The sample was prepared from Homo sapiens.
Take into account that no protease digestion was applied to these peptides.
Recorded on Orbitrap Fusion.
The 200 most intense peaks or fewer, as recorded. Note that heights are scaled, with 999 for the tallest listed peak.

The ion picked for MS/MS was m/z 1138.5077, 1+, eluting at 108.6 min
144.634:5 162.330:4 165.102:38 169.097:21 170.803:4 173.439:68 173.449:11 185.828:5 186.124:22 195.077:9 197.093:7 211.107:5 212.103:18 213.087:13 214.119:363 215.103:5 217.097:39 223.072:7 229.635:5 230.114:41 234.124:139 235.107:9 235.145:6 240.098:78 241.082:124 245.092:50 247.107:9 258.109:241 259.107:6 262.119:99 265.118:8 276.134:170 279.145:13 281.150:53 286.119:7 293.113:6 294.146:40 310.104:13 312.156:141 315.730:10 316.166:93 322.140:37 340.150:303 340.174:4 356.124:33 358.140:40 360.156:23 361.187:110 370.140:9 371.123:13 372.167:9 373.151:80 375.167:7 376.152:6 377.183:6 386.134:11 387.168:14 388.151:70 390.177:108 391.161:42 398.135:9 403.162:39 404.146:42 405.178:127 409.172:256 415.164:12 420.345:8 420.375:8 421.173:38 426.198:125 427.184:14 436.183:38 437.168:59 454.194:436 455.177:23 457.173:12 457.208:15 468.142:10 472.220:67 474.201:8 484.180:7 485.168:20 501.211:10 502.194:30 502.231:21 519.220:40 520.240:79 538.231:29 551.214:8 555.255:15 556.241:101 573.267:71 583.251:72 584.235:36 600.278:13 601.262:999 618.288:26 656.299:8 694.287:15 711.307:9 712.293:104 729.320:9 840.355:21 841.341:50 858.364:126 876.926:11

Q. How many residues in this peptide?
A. Number of residues: 9.

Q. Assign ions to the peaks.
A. 186.124: int. VN-CO, 213.087: a2, 214.119: int. VN, 230.114: int. QE-CO, 234.124: int. NF-CO, 240.098: int. QE-H2O, 241.082: b2, 258.109: int. QE, 262.119: int. NF, 265.118: int. EY-CO, 276.134: int. FQ, 281.150: y2, 293.113: int. EY, 312.156: a3, 340.150: b3, 361.187: int. VNF, 387.168: int. FQE-H2O, 390.177: int. NFQ, 403.162: int. QEY-H2O, 405.178: int. FQE, 421.173: int. QEY, 426.198: a4, 436.183: b4-H2O, 437.168: b4-NH3, 454.194: b4, 519.220: int. NFQE, 520.240: y4-H2O, 573.267: a5, 583.251: b5-H2O, 584.235: b5-NH3, 601.262: b5, 711.307: b6-H2O, 712.293: b6-NH3, 729.320: b6, 840.355: b7-H2O, 841.341: b7-NH3, 858.364: b7

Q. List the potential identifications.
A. (pyro)-QEVNFQEYV 0.99

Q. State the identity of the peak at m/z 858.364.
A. m/z 858.364 is identified as b7, representing the first 7 residues (QEVNFQE), charge 1+.

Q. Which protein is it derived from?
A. Protein S100-A6 (S100A6, P06703), residues 66 to 74.